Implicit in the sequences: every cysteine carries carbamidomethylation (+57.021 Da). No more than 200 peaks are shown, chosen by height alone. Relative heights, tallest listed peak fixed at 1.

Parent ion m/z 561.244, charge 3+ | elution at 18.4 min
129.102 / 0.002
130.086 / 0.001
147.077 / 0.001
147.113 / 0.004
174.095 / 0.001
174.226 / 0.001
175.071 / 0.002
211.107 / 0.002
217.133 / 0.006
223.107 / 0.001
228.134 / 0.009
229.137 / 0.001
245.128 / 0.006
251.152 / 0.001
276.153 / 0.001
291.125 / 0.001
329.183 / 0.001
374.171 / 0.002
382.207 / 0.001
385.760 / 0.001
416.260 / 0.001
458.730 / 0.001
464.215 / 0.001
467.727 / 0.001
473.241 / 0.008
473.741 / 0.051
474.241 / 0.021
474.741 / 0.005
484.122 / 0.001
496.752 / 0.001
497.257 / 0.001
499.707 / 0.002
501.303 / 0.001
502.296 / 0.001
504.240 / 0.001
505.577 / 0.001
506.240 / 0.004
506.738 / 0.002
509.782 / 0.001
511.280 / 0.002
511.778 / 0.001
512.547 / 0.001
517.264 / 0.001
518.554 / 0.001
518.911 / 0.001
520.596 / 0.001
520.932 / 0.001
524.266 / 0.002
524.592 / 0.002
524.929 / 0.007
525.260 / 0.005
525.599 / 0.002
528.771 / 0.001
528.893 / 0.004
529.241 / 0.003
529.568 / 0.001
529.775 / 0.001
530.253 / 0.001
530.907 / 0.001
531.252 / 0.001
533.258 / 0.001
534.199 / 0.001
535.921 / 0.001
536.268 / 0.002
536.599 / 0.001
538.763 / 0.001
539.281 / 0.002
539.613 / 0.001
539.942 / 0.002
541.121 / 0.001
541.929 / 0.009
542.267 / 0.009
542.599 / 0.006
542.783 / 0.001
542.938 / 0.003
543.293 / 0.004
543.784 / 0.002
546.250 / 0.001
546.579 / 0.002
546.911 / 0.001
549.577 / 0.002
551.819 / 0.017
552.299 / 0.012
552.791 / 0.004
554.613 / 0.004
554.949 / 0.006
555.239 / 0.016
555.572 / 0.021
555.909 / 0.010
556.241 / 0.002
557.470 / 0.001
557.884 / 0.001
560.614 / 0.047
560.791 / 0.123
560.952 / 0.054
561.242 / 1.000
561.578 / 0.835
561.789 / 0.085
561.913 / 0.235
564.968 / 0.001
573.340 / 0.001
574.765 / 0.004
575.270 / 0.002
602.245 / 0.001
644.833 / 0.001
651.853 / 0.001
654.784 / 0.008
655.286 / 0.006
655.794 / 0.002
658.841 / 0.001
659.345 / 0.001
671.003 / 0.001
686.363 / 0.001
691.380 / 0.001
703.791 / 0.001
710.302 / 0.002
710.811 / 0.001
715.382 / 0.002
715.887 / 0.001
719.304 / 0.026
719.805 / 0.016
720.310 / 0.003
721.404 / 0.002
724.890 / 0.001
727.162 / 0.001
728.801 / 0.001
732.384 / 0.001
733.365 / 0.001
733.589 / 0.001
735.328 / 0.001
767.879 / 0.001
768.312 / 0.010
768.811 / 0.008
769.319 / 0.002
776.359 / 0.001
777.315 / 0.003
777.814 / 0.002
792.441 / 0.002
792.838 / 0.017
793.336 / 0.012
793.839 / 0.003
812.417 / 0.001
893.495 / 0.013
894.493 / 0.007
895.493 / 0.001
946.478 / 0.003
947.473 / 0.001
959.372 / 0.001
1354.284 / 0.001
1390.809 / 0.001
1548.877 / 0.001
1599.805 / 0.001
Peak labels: 147.113 -> y1 +K; 276.153 -> y2 +E; 506.240 -> y9 2+; 574.765 -> y10 2+ +H; 654.784 -> y11 2+ +C; 719.304 -> y12 2+ +E; 792.838 -> y13 2+ +F; 528.893 -> y13 3+; 245.128 -> b2 +PF; 374.171 -> b3 +E; 534.199 -> b4 +C; 703.791 -> b12 2+; 768.312 -> b13 2+ +E; 129.102 -> y1-H2O; 130.086 -> y1-NH3; 710.302 -> y12-H2O 2+; 217.133 -> a2; 555.239 -> precursor-H2O 3+; 555.572 -> precursor-NH3 3+; 561.242 -> precursor 3+; 506.738 -> y9 2+ iso1; 555.909 -> precursor-NH3 3+ iso1; 556.241 -> precursor-NH3 3+ iso2; 561.578 -> precursor 3+ iso1; 561.913 -> precursor 3+ iso2; 575.270 -> y10 2+ iso1; 655.286 -> y11 2+ iso1; 719.805 -> y12 2+ iso1; 720.310 -> y12 2+ iso2; 768.811 -> b13 2+ iso1; 769.319 -> b13 2+ iso2; 793.336 -> y13 2+ iso1; 793.839 -> y13 2+ iso2
Peptide candidates:
1) PFECHSCGRAFGEK [99%]
Modified residues: only the fixed ones
Chemical formula: C71H104N22O22S2
Theoretical neutral mass: 1680.7137 Da
Bond coverage: 7 of 13
Measured neutral mass: 1680.710 Da
Order not shown by the fragments: S6-G12

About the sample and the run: Experimental condition: run type: standard. The spectra were recorded with HCD fragmentation. No biological sample was used; the peptides were synthesised.